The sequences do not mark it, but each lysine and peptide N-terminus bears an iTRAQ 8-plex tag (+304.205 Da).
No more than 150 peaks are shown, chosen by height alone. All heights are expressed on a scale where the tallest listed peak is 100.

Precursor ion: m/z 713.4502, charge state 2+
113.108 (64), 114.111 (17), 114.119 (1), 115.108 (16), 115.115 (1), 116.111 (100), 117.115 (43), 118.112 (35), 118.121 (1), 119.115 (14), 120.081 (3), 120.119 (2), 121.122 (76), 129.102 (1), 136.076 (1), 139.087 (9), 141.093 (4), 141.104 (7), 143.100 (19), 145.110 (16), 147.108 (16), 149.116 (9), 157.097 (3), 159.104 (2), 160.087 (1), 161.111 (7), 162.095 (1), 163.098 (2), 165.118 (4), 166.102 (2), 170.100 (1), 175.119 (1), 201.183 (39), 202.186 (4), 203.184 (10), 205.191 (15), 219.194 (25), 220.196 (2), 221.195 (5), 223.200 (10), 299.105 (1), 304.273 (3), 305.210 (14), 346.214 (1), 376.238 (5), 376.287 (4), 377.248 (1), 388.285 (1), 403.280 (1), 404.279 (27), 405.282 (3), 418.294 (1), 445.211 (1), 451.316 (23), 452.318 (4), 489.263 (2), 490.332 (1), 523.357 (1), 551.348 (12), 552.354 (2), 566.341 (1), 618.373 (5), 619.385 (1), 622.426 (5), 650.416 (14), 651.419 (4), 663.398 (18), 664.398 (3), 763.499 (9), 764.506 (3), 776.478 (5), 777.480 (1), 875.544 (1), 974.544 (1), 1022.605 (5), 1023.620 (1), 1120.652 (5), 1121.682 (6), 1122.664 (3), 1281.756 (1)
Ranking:
#1 VFVLPDK [99%]
Precursor error: +0.4 ppm
Matched intensity: 67%
Cleavages seen: 6 of 6
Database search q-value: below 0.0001
Precursor neutral mass: 1424.886 Da
Residues the ladder does not order: none
Labelled peaks: reporter ion at 113.108 | reporter ion at 114.111 | reporter ion at 114.119 | reporter ion at 115.108 | reporter ion at 115.115 | reporter ion at 116.111 | reporter ion at 117.115 | reporter ion at 118.112 | reporter ion at 118.121 | reporter ion at 119.115 | reporter ion at 120.119 | reporter ion at 121.122 | intact tag at 305.210 | a1 at 376.287 | b1 at 404.279 | b1 isotope at 405.282 | y1 at 451.316 | y1 isotope at 452.318 | a2 at 523.357 | b2 at 551.348 | b2 isotope at 552.354 | y2 at 566.341 | a3 at 622.426 | b3 at 650.416 | b3 isotope at 651.419 | y3 at 663.398 | y3 isotope at 664.398 | b4 at 763.499 | b4 isotope at 764.506 | y4 at 776.478 | y4 isotope at 777.480 | y5 at 875.544 | y6 at 1022.605

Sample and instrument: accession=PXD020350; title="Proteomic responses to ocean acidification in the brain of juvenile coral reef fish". Organism: Acanthochromis polyacanthus. Proteolysis was carried out with trypsin. Acquisition was done on Q Exactive HF.